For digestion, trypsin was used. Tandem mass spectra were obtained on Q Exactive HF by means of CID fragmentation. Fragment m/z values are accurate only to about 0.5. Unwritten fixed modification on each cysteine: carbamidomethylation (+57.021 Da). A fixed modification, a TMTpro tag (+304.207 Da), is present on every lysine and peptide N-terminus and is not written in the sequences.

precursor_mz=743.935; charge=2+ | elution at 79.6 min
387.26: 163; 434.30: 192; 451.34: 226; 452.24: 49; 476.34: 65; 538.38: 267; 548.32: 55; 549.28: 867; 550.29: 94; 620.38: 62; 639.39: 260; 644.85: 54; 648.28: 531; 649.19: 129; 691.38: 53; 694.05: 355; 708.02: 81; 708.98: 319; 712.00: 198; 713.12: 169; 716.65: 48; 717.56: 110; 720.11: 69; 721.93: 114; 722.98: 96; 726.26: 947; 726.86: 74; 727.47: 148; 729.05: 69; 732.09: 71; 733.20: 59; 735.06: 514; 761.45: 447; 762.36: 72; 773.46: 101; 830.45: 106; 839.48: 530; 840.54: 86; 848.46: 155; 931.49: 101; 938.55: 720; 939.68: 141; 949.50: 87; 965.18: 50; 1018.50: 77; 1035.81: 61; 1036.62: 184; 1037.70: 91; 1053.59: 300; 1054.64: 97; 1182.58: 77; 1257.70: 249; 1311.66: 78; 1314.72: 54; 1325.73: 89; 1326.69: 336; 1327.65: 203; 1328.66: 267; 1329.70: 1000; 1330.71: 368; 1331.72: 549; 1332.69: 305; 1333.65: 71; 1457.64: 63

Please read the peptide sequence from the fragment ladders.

The precursor appears at m/z 743.935 with charge 2+; its neutral mass is 1485.855 Da.

Series: y; read from: C-terminus; start: water plus a proton (19.018):
y1 451.34: +432.32 = K(+304.21)
y2 538.38: +87.04 = S
y3 639.39: +101.01 = T
y4 726.26: +86.87 = S
y5 839.48: +113.22 = L/I
y6 938.55: +99.07 = V
y7 1053.59: +115.04 = D
Spacing between the final y ion and MH+: 433.27 = E with the terminal +304.21

b series, N-terminal residue first, counted from a proton (1.007):
b1 434.30: +433.29 = E with the terminal +304.21
b2 549.28: +114.98 = D
b3 648.28: +99.00 = V
b4 761.45: +113.17 = L/I
b5 848.46: +87.01 = S
b6 949.50: +101.04 = T
The whole peptide (MH+ - H2O) lies 519.35 above the last b ion, matching a mass that would fit K(+304.21) + S

So the match is EDVLSTSK, and its mass works out to 1485.854 Da. Note that the steps do not separate L from I.

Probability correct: 0.99
Marked peaks:
434.30  b1
451.34  y1
452.24  y1 isotope
538.38  y2
549.28  b2
550.29  b2 isotope
620.38  a3
639.39  y3
648.28  b3
649.19  b3 isotope
726.26  y4
735.06  p-H2O²⁺
761.45  b4
762.36  b4 isotope
830.45  b5-H2O
839.48  y5
840.54  y5 isotope
848.46  b5
931.49  b6-H2O
938.55  y6
939.68  y6 isotope
949.50  b6
1018.50  b7-H2O
1036.62  b7 or y7-NH3
1053.59  y7
1054.64  y7 isotope